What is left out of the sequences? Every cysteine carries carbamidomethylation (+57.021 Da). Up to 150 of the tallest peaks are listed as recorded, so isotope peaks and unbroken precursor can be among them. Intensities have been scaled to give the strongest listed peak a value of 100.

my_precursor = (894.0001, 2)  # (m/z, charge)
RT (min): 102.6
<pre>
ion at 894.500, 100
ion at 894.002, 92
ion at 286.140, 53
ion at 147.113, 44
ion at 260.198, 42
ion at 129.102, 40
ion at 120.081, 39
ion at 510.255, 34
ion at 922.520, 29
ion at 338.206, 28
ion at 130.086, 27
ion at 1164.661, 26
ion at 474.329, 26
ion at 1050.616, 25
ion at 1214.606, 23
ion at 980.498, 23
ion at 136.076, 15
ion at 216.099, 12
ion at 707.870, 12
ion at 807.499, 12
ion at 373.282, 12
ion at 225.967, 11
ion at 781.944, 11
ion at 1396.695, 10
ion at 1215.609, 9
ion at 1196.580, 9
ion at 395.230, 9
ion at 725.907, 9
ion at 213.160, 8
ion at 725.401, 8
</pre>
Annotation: parent++ 13C = 894.500, parent++ = 894.002, int LGD = 286.140, y1 = 147.113, y2 = 260.198, y1-H2O = 129.102, imm F = 120.081, b5 = 510.255, y8 = 922.520, b3 = 338.206, y1-NH3 = 130.086, y10 = 1164.661, y4 = 474.329, y9 = 1050.616, b11 = 1214.606, b9 = 980.498, b13++ = 707.870, y7 = 807.499, y3 = 373.282, y14++ = 781.944, b13-H2O = 1396.695, b11 13C = 1215.609, b11-H2O = 1196.580, b4 = 395.230, y13++ 13C = 725.907, y13++ = 725.401
Proposed peptides:
#1 (-17.03)-QILGDLNKDSFVTLLK [near certain, 99%]
Chemical formula: C82H135N19O25; Calculated mass: 1785.9877 Da; Intensity explained: 94%; Bonds covered: 13 of 15; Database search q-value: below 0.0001

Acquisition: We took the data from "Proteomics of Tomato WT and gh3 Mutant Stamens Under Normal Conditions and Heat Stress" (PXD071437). Biological source: Solanum lycopersicum. Sample conditions: strain: Micro-Tom; material: stamens from 10 mm floral buds. Peptides were produced with trypsin as the protease. Mass spectrometer: Q Exactive.